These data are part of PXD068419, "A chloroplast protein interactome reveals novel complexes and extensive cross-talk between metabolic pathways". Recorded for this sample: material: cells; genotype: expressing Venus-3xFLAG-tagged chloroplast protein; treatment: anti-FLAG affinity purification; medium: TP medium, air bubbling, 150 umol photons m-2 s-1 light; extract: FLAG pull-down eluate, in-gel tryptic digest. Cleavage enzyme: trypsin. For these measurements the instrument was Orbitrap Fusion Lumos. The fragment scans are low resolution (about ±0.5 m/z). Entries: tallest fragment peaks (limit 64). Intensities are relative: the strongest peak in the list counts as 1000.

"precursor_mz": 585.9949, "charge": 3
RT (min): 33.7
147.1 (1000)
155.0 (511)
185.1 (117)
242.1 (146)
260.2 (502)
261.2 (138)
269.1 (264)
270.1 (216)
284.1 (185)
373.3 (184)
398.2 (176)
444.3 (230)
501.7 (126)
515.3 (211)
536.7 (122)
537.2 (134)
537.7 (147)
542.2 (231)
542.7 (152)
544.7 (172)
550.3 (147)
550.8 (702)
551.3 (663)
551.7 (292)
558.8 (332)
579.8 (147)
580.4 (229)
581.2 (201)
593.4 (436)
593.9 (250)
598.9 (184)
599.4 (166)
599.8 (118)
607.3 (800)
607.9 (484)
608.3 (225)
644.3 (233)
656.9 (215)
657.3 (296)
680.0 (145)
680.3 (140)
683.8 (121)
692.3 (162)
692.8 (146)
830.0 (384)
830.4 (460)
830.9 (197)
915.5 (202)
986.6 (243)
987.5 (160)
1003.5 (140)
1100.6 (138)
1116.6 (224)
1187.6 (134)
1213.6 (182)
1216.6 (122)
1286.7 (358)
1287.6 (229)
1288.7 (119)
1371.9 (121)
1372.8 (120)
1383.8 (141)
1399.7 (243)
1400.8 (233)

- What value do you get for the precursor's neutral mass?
  Evaluating 3 × (m/z − 1.00728) gives 1754.963 Da.

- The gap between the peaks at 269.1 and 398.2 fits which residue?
  The observed gap, 129.1, agrees with the residue mass of glutamate (E), 129.0.

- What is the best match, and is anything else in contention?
  PGNEAEFRQALVALLK 99%

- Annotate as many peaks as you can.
  147.1 y1 +K, 260.2 y2 +L, 373.3 y3 +L, 444.3 y4 +A, 579.8 y10++, 644.3 y11++ +E, 680.0 y12++ +A, 830.4 y15++ +GNE, 155.0 b2 +PG, 269.1 b3 +N, 398.2 b4 +E, 515.3 b9++, 550.8 b10++ +A, 1213.6 b11 +L, 607.3 b11++, 656.9 b12++ +V, 1383.8 b13 +A, 692.3 b13++, 242.1 y2-H2O, 683.8 b13-NH3++ or b13-H2O++

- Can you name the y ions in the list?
  y1, y2, y3, y4, y10, y11, y12 and y15.